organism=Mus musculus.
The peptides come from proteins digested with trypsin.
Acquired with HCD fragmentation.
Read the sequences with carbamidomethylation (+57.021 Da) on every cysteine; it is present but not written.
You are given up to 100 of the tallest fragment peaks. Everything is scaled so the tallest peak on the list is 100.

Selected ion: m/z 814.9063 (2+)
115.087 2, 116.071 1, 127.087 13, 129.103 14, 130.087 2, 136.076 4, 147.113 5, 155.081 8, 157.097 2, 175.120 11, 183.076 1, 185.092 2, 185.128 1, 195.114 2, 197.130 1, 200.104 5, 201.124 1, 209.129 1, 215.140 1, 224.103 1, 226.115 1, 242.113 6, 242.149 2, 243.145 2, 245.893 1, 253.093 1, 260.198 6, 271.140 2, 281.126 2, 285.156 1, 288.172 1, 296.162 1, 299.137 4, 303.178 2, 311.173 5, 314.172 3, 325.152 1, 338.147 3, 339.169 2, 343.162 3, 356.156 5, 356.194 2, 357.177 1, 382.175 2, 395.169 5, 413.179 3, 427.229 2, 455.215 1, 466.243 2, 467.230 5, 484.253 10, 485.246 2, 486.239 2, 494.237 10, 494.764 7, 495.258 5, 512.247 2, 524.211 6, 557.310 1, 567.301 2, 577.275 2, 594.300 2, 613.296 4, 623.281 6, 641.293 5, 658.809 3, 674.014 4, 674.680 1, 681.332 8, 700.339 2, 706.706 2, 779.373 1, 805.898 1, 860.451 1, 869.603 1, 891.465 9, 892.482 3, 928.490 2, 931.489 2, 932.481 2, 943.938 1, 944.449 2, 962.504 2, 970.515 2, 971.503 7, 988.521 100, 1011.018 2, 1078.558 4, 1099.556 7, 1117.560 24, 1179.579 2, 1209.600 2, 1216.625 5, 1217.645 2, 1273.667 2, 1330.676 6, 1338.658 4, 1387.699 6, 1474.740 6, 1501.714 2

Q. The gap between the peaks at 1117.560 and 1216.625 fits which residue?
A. Gap of 99.065 observed, consistent with residue mass 99.068 for valine (V).

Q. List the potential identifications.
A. GPSGGGVEPPLSQYQR (confident, 99%)

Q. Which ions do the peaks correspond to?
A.
127.09  a2
129.10  GV-CO internal
136.08  imm. Y
155.08  b2
157.10  GV internal
175.12  y1
185.09  PS internal
195.11  PP internal
201.12  LS internal
224.10  b3-H2O
242.11  b3
271.14  a4
281.13  b4-H2O
299.14  b4
303.18  y2
338.15  b5-H2O
343.16  GGVE internal
356.16  b5
395.17  b6-H2O
413.18  b6
466.24  y3
484.25  a7
494.24  b7-H2O
494.76  y8 2+
512.25  b7
577.28  y4-NH3
594.30  y4
613.30  a8
623.28  b8-H2O
641.29  b8
681.33  y5
805.90  p-H2O 2+
891.47  y7
970.52  y8-H2O
971.50  y8-NH3
988.52  y8
1099.56  y9-H2O
1117.56  y9
1216.63  y10
1273.67  y11
1330.68  y12
1387.70  y13
1474.74  y14

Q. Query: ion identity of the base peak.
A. The identity of the m/z 988.521 peak is y8: the last 8 residues (PPLSQYQR), charge 1+.

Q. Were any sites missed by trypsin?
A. No missed cleavages.

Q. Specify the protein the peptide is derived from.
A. Nuclear pore complex protein Nup88 (Nup88, Q8CEC0), residues 87 to 102; it is shared, with other genes numbering 1.